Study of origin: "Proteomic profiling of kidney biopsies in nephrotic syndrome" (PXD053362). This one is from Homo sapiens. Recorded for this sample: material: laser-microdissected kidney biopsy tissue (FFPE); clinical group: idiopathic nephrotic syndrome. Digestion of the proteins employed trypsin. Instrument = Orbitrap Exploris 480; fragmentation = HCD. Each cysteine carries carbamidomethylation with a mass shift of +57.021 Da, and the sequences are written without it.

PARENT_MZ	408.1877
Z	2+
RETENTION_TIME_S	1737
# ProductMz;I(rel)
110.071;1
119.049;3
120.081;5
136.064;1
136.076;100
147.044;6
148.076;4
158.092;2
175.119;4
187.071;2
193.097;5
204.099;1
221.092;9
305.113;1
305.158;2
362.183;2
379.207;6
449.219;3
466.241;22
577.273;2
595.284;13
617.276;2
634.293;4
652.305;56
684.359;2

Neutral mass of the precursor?
Neutral mass: 814.361 Da; formula: (m/z − 1.00728) × 2.

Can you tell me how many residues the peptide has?
It has 7 residues.

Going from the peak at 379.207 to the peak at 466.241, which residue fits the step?
The observed gap, 87.034, agrees with the residue mass of serine (S), 87.032.

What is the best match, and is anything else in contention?
1) YGESFGR | 0.99

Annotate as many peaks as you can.
y1 (175.119), y3 (379.207), y4 (466.241), y5 (595.284), y6 (652.305), b2 (221.092), y1-NH3 (158.092), y3-NH3 (362.183), y4-NH3 (449.219), y5-H2O (577.273), y6-H2O (634.293), a2 (193.097), int. GE (187.071), imm. F (120.081), imm. Y (136.076)

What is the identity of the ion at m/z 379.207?
The peak at m/z 379.207 belongs to y3, i.e. the last 3 residues (FGR), charge 1+.

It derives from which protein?
Zinc finger protein with KRAB and SCAN domains 2 (ZKSCAN2, Q63HK3), residues 753 to 759.

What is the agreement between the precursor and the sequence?
We calculate m/z 408.1878, so the error is -0.1 ppm.

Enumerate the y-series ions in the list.
y1, y3, y4, y5 and y6.